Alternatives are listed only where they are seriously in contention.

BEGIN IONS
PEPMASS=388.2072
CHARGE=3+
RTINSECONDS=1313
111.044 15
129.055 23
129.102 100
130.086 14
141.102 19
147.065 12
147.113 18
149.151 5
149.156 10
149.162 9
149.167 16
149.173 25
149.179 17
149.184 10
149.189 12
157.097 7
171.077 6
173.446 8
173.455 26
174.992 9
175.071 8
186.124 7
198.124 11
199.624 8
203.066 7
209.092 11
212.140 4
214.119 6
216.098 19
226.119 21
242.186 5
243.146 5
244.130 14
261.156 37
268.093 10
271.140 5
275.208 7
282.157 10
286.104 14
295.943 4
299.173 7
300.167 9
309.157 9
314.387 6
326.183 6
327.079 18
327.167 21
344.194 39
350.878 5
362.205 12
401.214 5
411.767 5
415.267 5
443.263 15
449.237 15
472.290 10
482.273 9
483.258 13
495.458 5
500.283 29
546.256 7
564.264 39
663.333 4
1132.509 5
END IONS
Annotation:
147.113  y1 +K
261.156  y2 +N
362.205  y3 +T
449.237  y4 +S
564.264  y5 +D
663.333  y6 +V
344.194  b3 +KTN
443.263  b4 +V
500.283  b5 +G
129.102  y1-H2O
130.086  y1-NH3
243.146  y2-H2O
244.130  y2-NH3
546.256  y5-H2O
212.140  b2-H2O
326.183  b3-H2O
327.167  b3-NH3
482.273  b5-H2O
483.258  b5-NH3
415.267  a4
472.290  a5
271.140  int. NVG
Potential peptides: {"KTNVGVDSTNK": 0.99}
Modified residues: none
Calculated mass: 1161.5990 Da
Precursor mass error: +0.7 ppm
Bonds covered: 8 of 10
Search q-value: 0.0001
From protein: OmpA family protein (ompF, D5RC11)
Organism: Fusobacterium nucleatum

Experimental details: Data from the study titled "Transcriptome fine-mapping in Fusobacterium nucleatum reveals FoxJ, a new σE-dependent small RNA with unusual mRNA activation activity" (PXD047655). The sample under study is from Fusobacterium nucleatum subsp. nucleatum ATCC 23726. Experimental condition: strain: ATCC 23726; material: cells; genome: NZ_CP028109.1. Enzyme used for proteolysis: trypsin. Instrument: Orbitrap Fusion (fragmentation by HCD).